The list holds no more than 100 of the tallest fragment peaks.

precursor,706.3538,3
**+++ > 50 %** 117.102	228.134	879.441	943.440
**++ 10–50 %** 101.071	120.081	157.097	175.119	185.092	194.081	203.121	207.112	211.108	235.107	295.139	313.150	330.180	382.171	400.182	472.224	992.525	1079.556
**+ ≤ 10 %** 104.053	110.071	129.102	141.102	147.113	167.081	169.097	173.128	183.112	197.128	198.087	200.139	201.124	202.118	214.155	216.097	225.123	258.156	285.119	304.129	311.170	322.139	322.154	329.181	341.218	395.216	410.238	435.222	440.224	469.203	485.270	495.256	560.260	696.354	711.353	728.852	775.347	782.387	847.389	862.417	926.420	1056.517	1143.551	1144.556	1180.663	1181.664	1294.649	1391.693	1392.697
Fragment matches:
ion	m/z
y1 +R	175.119
y2 +M(ox)	322.154
y4 +TH	560.260
y6 +SQ	775.347
y8 +PA	943.440
y8++	472.224
y9 +L	1056.517
y10 +S	1143.551
b2 +VQ	228.134
b3 +L	341.218
y2-CH4SO	258.156
y3-CH4SO	395.216
y6-CH4SO	711.353
y7-CH4SO	782.387
y8-CH4SO	879.441
y8-NH3	926.420
y8-CH4SO++	440.224
y9-CH4SO	992.525
y10-CH4SO	1079.556
y12-CH4SO	1294.649
y13-CH4SO	1391.693
b2-NH3	211.108
b4-H2O	410.238
a2	200.139
int. PSQ-H2O	295.139
int. SFS-H2O	304.129
int. QLS-H2O	311.170
int. PSQ	313.150
int. SFS	322.139
int. QLS	329.181
int. SPSQ	400.182
int. LSFS	435.222
imm. Q	101.071
imm. M	104.053
imm. H	110.071
imm. F	120.081
y10 M+1	1144.556
y13-CH4SO M+1	1392.697
Rank 1: VQLSFSPSQSLPASQTHM(ox)R
Assignment confidence: confident, 99%
Formula: C90H145N27O30S
Precursor mass error: +1.1 ppm
Protein: Murinoglobulin 1 like 1 (Mug5, A0A8I5Y1T7)
Organism: Rattus norvegicus
Neutral mass: 2116.040 Da

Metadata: The biological material was derived from Rattus norvegicus. The sample was digested using trypsin.